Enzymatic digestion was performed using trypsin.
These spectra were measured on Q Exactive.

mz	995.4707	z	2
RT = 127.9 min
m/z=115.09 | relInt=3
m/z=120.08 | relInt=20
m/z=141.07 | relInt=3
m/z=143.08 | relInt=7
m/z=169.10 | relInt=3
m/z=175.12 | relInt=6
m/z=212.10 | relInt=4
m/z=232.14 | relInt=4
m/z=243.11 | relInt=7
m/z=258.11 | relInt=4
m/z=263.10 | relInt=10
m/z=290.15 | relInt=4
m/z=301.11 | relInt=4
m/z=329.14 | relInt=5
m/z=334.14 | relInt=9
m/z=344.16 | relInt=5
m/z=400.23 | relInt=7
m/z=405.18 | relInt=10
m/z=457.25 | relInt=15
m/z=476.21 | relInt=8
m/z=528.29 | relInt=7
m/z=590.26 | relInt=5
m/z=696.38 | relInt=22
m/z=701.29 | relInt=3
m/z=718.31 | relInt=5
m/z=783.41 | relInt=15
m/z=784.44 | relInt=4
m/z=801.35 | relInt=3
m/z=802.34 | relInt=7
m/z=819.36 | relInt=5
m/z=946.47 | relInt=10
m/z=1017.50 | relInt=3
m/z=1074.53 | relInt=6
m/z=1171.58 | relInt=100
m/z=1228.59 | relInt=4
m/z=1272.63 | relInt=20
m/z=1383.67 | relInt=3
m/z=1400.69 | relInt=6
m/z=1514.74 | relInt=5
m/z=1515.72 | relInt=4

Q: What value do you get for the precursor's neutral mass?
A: Using (m/z − 1.00728) × 2, the mass is 1988.927 Da.

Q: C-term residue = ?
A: The residue is arginine (R).

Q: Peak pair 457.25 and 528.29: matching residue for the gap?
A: The residue mass of alanine (A) is 71.04, which matches the gap of 71.04.

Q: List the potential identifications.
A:
- AAFDANQTPGAYSPAAGPAGR | 0.99

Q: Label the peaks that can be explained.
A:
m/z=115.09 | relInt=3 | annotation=a2
m/z=120.08 | relInt=20 | annotation=immonium F
m/z=141.07 | relInt=3 | annotation=n/a
m/z=143.08 | relInt=7 | annotation=b2
m/z=169.10 | relInt=3 | annotation=int. PA
m/z=175.12 | relInt=6 | annotation=y1
m/z=212.10 | relInt=4 | annotation=n/a
m/z=232.14 | relInt=4 | annotation=y2
m/z=243.11 | relInt=7 | annotation=int. NQ
m/z=258.11 | relInt=4 | annotation=n/a
m/z=263.10 | relInt=10 | annotation=int. FD
m/z=290.15 | relInt=4 | annotation=b3
m/z=301.11 | relInt=4 | annotation=int. DAN
m/z=329.14 | relInt=5 | annotation=n/a
m/z=334.14 | relInt=9 | annotation=int. AFD
m/z=344.16 | relInt=5 | annotation=int. NQT
m/z=400.23 | relInt=7 | annotation=y4
m/z=405.18 | relInt=10 | annotation=b4
m/z=457.25 | relInt=15 | annotation=y5
m/z=476.21 | relInt=8 | annotation=b5
m/z=528.29 | relInt=7 | annotation=y6
m/z=590.26 | relInt=5 | annotation=b6
m/z=696.38 | relInt=22 | annotation=y8
m/z=701.29 | relInt=3 | annotation=b7-NH3
m/z=718.31 | relInt=5 | annotation=b7
m/z=783.41 | relInt=15 | annotation=y9
m/z=784.44 | relInt=4 | annotation=n/a
m/z=801.35 | relInt=3 | annotation=b8-H2O
m/z=802.34 | relInt=7 | annotation=b8-NH3
m/z=819.36 | relInt=5 | annotation=b8
m/z=946.47 | relInt=10 | annotation=y10
m/z=1017.50 | relInt=3 | annotation=n/a
m/z=1074.53 | relInt=6 | annotation=y12
m/z=1171.58 | relInt=100 | annotation=y13
m/z=1228.59 | relInt=4 | annotation=n/a
m/z=1272.63 | relInt=20 | annotation=y14
m/z=1383.67 | relInt=3 | annotation=y15-NH3
m/z=1400.69 | relInt=6 | annotation=y15
m/z=1514.74 | relInt=5 | annotation=y16
m/z=1515.72 | relInt=4 | annotation=n/a

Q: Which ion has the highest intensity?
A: Peak m/z 1171.58 -> y13: the last 13 residues (PGAYSPAAGPAGR), charge 1+.